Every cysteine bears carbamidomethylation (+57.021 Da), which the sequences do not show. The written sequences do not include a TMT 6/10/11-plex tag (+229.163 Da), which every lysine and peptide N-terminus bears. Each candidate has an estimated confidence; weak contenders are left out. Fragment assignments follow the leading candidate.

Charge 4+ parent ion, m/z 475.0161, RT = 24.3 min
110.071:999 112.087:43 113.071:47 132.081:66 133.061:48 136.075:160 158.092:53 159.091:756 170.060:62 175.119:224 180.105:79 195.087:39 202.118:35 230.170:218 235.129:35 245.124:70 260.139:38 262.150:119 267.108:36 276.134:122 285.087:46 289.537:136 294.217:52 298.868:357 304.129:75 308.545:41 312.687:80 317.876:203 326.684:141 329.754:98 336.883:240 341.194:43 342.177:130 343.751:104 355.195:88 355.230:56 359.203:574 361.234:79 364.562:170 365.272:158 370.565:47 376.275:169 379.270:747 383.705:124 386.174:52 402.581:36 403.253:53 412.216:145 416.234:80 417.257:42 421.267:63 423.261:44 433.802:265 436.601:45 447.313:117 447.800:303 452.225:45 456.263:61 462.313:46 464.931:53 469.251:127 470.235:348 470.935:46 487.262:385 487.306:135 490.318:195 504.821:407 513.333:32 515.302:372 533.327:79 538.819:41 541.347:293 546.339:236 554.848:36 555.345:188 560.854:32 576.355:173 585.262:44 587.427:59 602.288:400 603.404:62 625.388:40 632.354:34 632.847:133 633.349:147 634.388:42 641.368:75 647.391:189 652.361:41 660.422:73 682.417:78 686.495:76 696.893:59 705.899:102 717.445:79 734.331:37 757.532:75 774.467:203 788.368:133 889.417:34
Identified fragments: y1 +R (175.119), y2 +S (262.150), y3 +P (359.203), y3 2+ (180.105), y4 +Q (487.262), y5 +D (602.288), y6 +W (788.368), y7 +T (889.417), b1 +K (587.427), b1 2+ (294.217), b2 +V (686.495), b2 2+ (343.751), b3 +A (757.532), b3 2+ (379.270), b4 2+ +H (447.800), b4 3+ (298.868), b5 3+ +G (317.876), b6 2+ +G (504.821), b6 3+ (336.883), b7 2+ +T (555.345), b7 3+ (370.565), b9 2+ +WD (705.899), b9 3+ (470.935), y1-NH3 (158.092), y2-NH3 (245.124), y3-H2O (341.194), y3-NH3 (342.177), y4-H2O (469.251), y4-NH3 (470.235), y4-H2O 2+ (235.129), y5-NH3 (585.262), y6-NH3 2+ (386.174), b7-H2O 2+ (546.339), b9-H2O 2+ (696.893), int. HG (195.087), Imm-H (110.071), Imm-R-NH3 (112.087), Imm-W (159.091), intact tag (230.170)
Candidates, best first:
- KVAHGGTWDQPSR 0.99
Monoisotopic mass: 1896.0372 Da; Precursor mass error: -1.0 ppm; Share of listed intensity explained: 59%; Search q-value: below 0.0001; Protein match: Aldehyde dehydrogenase, dimeric NADP-preferring (Aldh3a1, P47739); Order taken from the database: none
Further peaks fit a co-eluting peptide: EGVHGGGLNK, 3+, precursor 475.95. Ions: y1 (376.275), b2 (416.234), y2 (490.318), b3 (515.302), y3 (603.404), b4 (652.361), y4 (660.422), y5 (717.445), y6 (774.467)

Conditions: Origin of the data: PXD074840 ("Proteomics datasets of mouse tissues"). The sample was sourced from Mus musculus. Sample conditions: strain: C57BL/6N; sex: male and female mixed in TMT set. Proteolysis: trypsin. The peptide ions were fragmented by HCD; the mass spectrometer was Orbitrap Exploris 240.